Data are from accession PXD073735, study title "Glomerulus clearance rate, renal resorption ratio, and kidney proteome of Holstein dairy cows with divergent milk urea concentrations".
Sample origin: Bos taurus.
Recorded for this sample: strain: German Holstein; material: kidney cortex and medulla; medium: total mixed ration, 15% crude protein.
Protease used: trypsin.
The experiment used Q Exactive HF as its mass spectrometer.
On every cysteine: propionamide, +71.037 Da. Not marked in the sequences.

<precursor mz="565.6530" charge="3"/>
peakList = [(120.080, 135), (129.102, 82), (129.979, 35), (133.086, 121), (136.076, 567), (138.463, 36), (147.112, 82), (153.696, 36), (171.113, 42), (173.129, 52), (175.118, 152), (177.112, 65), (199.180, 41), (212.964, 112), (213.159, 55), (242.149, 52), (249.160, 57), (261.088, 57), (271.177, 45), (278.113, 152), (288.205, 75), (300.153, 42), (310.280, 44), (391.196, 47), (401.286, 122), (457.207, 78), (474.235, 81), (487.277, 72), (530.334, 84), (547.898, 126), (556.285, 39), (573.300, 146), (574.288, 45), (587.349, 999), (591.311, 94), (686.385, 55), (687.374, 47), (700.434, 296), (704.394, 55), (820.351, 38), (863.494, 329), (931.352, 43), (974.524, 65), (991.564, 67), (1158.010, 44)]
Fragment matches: 175.12 (y1) | 288.21 (y2) | 401.29 (y3) | 530.33 (y4) | 587.35 (y5) | 700.43 (y6) | 863.49 (y7) | 991.56 (y8) | 278.11 (b2) | 391.20 (b3) | 591.31 (b5) | 704.39 (b6) | 271.18 (y2-NH3) | 974.52 (y8-NH3) | 487.28 (y8-H2O 2+) | 261.09 (b2-NH3) | 474.24 (b4-H2O) | 573.30 (b5-H2O) | 574.29 (b5-NH3) | 686.39 (b6-H2O) | 687.37 (b6-NH3) | 171.11 (internal IG) | 213.16 (internal VI) | 242.15 (internal IQ) | 300.15 (internal IGE) | 136.08 (imm. Y)
Call: YNITVIQYIGELLR (confidence 0.99)
Calculated mass: 1693.9403 Da
Intensity explained: 75%
Species: Bos taurus
Residues whose order the peaks leave open: Y1-N2, T4-V5